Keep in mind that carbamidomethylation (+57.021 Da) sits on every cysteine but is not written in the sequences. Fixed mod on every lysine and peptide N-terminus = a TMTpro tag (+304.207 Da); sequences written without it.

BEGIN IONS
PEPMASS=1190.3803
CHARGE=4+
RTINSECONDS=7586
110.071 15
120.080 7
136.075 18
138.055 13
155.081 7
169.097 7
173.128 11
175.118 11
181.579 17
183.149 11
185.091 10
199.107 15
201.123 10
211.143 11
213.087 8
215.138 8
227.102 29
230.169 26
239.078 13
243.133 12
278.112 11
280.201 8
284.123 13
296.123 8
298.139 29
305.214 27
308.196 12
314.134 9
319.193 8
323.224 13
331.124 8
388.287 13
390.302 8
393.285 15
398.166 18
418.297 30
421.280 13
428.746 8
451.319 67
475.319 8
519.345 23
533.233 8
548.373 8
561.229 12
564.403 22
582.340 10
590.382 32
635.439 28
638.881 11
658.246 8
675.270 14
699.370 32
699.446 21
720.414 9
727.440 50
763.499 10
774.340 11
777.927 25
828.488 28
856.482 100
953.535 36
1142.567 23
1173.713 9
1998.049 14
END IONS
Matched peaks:
451.319: y1
564.403: y2
635.439: y3
763.499: y4
1173.713: y8
418.297: b1
519.345: b2
590.382: b3
727.440: b4
856.482: b5
428.746: b5 2+
953.535: b6
582.340: b8 2+
638.881: b9 2+
720.414: b10 2+
777.927: b11 2+
1998.049: b15
390.302: a1
699.446: a4
828.488: a5
155.081: internal PG
173.128: internal LS-CO
183.149: internal PL-CO
185.091: internal SP
199.107: internal EP-CO
201.123: internal LS
211.143: internal PL
213.087: internal DP
215.138: internal LE-CO
227.102: internal EP
243.133: internal LE
278.112: internal NY
284.123: internal PGE
296.123: internal SPE-H2O
298.139: internal PEA
308.196: internal PPL
314.134: internal SPE
331.124: internal SQD
398.166: internal QDPG
421.280: internal PPLL
561.229: internal PGENY
675.270: internal PGENYN
699.370: internal PPLLYD
110.071: imm H
136.075: imm Y
305.214: tag ion
Ranking:
1. LTAHEPPLLYDLSQDPGENYNVLESIEGVSPEALQALK 0.90
Modifications: only the fixed ones
Calculated monoisotopic mass: 4757.4937 Da
Bond coverage: 16 of 37
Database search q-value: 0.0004
Protein: Arylsulfatase A (Arsa, P50428)
Protein's organism: Mus musculus
Neutral mass: 4757.492 Da

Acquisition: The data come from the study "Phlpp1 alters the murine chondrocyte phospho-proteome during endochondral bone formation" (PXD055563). Sample organism: Mus musculus. The sample: material: chondrocytes; extract: total protein (unenriched); fraction: 01. Digestion was done with trypsin. The experiment used Orbitrap Fusion Lumos as its mass spectrometer.